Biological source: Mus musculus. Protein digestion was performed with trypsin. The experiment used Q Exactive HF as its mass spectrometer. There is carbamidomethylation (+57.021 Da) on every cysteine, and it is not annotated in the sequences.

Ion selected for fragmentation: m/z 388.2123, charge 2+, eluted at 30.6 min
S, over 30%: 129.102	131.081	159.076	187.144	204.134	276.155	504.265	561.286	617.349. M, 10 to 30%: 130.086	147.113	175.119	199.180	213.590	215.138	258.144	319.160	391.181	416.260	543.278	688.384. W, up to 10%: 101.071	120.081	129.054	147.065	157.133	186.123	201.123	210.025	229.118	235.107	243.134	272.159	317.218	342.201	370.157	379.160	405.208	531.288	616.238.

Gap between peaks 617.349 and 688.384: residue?
The difference is 71.035, which corresponds to alanine (A), residue mass 71.037.

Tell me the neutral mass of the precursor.
With 1.00728 as the proton mass, (m/z − 1.00728) × 2 = 774.410 Da.

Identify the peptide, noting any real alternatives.
1. SALLDEK (prob. 99%)

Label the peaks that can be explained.
| m/z | ion |
|---|---|
| 129.10 | y1-H2O+ |
| 130.09 | y1-NH3+ |
| 131.08 | a2+ |
| 147.11 | y1+ |
| 159.08 | b2+ |
| 201.12 | LD-CO internal |
| 229.12 | LD internal |
| 258.14 | y2-H2O+ |
| 272.16 | b3+ |
| 276.16 | y2+ |
| 342.20 | LLD internal |
| 391.18 | y3+ |
| 504.27 | y4+ |
| 617.35 | y5+ |
| 688.38 | y6+ |

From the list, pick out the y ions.
y1, y2, y3, y4, y5 and y6.